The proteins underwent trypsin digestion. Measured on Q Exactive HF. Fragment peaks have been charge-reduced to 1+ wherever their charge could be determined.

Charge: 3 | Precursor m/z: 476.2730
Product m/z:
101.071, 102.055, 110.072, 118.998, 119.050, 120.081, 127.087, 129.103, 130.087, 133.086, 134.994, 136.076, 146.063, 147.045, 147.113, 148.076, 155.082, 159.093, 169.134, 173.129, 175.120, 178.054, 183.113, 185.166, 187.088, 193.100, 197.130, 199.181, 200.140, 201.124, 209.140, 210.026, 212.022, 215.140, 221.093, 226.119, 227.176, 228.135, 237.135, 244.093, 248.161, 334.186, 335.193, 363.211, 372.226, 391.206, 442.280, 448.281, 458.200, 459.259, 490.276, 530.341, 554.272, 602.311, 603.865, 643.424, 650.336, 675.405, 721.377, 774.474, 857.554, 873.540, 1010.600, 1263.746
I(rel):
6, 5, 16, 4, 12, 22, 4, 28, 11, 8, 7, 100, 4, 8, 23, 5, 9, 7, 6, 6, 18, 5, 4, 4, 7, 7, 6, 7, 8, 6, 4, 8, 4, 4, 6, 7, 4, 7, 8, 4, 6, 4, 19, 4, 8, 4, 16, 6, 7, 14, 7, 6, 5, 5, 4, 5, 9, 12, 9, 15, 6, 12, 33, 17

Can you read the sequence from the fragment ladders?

In neutral form, the 3+ precursor at m/z 476.2730 has a mass of 1425.797 Da.

y ladder, read from the C-terminal end, beginning with water plus a proton (19.018):
y1 147.113: +128.095 = K
y2 248.161: +101.048 = T
y3 335.193: +87.032 = S
y4 448.281: +113.088 = L/I
y6 675.405: +227.124 = tentatively A + R, or L/I + N, or Q + V, order unknown
y7 774.474: +99.069 = V
y8 873.540: +99.066 = V
y9 1010.600: +137.060 = H
y 1263.746: +253.146 = tentatively P + R, order unknown
Gap from the last y ion to MH+: 163.06 = Y

b series, reading in from the N-terminus, initial value a proton (1.007):
b2 221.093: +220.086 = tentatively G + Y, order unknown
b 554.272: +333.179 = a gap, left open

Given the precursor mass, the b ion at 221.093 and the y ion at 1263.746 break bonds that are 57.03 apart: G
Given the precursor mass, the b ion at 221.093 and the y ion at 1010.600 break bonds that are 196.12 apart: tentatively P + V, order unknown

Putting the steps together: YG[196.12]HVV[227.124]LSTK. This is not a full sequence. Each L may be isoleucine.

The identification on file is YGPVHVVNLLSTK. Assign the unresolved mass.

196.12: PV, 196.121 by calculation
227.124: NL, 227.127 by calculation
Whole peptide: calculated 1425.798 Da, measured 1425.797.

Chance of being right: 0.99
Fragment annotation:
mz,ion
110.072,immonium H
127.087,int(GP-CO)
129.103,y1-H2O
130.087,y1-NH3
136.076,immonium Y
147.113,y1
155.082,int(GP)
159.093,y3-H2O^2
169.134,int(PV-CO)
173.129,int(LS-CO)
183.113,int(LS-H2O)
193.100,a2
197.130,int(PV)
199.181,int(LL-CO)
200.140,int(NL-CO)
201.124,int(LS)
209.140,int(VH-CO)
221.093,b2
227.176,int(LL)
228.135,int(NL)
237.135,int(VH)
248.161,y2
334.186,int(PVH)
335.193,y3
448.281,y4
490.276,b9^2
554.272,b5
603.865,y11^2
675.405,y6
774.474,y7
873.540,y8
1010.600,y9
1263.746,y12